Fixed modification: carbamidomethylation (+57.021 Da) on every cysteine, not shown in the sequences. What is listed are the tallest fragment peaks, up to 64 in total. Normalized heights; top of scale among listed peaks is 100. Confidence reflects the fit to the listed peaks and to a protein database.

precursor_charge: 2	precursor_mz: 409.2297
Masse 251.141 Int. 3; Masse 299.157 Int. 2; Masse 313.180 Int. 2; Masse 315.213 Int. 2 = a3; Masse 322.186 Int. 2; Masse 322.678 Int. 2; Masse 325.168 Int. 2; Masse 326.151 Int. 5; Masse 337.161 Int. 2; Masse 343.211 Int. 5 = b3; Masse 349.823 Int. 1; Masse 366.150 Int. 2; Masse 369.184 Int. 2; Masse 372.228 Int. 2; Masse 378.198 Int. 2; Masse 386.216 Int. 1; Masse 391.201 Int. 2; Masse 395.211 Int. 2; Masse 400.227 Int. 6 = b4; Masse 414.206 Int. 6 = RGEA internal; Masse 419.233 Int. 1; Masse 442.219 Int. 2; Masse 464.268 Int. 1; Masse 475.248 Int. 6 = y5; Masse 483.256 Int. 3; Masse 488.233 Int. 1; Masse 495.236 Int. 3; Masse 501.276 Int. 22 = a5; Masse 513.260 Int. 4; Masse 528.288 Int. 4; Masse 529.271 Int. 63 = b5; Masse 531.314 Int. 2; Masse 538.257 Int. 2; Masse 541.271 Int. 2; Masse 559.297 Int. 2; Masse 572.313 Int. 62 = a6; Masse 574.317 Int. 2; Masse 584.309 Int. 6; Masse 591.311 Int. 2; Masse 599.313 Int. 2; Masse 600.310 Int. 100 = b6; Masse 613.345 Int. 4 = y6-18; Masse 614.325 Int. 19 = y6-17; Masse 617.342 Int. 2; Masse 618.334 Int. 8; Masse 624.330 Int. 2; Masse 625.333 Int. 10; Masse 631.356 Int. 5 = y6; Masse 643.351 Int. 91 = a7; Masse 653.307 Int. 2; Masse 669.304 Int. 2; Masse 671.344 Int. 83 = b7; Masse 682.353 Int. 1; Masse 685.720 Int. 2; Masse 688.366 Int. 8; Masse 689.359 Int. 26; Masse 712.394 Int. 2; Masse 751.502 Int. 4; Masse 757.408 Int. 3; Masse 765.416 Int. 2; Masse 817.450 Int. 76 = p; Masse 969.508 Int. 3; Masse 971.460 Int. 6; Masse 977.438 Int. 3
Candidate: SVRGEAAK - 98%
Elemental formula: C33H60N12O12
Mass error: -0.6 ppm
Matched intensity: 77%
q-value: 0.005
From protein: DnaJ homolog subfamily B member 2 (Dnajb2, Q9QYI5)
Taxon: Mus musculus
Stretches of unproven order: S1-V2

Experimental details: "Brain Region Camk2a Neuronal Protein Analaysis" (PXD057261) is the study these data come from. This sample is of Mus musculus origin. The sample: extract: BONCAT-labelled protein enrichment (DBCO beads). The proteins were cleaved with trypsin. Spectrometer: timsTOF Pro.